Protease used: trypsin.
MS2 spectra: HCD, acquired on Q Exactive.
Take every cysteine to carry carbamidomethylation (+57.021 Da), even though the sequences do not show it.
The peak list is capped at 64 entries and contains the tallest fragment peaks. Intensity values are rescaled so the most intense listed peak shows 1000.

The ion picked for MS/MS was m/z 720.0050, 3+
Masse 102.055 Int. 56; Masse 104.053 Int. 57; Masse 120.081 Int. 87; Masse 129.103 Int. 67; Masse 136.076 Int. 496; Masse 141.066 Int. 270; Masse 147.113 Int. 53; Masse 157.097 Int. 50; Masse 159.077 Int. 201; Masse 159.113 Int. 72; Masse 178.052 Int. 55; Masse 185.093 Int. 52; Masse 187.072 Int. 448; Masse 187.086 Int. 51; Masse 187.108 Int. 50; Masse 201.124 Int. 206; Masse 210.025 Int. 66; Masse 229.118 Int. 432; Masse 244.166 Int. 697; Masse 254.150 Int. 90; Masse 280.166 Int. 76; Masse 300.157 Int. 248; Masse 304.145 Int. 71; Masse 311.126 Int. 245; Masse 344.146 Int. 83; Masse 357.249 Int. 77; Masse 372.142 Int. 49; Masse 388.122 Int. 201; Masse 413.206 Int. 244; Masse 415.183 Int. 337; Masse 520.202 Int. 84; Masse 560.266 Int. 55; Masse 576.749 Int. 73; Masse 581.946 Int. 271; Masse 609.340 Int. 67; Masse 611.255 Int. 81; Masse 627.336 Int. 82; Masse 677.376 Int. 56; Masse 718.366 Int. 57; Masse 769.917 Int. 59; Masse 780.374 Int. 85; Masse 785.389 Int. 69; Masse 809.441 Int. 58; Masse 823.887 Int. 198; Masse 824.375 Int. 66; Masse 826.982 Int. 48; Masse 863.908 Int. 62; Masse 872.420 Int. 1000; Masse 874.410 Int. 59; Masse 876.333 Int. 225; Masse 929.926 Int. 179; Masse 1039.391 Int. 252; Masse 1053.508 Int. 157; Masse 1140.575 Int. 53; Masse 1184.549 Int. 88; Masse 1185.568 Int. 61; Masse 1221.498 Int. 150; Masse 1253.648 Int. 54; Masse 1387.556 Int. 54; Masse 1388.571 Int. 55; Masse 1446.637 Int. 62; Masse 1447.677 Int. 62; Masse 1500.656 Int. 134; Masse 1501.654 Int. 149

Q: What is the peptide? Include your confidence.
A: ADLDPSLDFMDSLEHDIPK
Probability correct: 99%
Other candidates: -

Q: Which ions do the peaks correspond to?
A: y15++ 872.420, y2+ 244.166, b2+ 187.072, internal DL 229.118, b4+ 415.183, b3+ 300.157, internal LDPS 413.206, internal SL 201.124, a2+ 159.077, y14++ 823.887, y16++ 929.926, y9+ 1053.508, y10+ 1184.549, immonium F 120.081, y13++ 780.374, internal DLD 344.146, y3+ 357.249, y5+ 609.340, y1-H2O+ 129.103, y15-NH3++ 863.908, y12+ 1446.637, immonium M 104.053, immonium E 102.055, y1+ 147.113, internal PS 185.093, internal PS-CO 157.097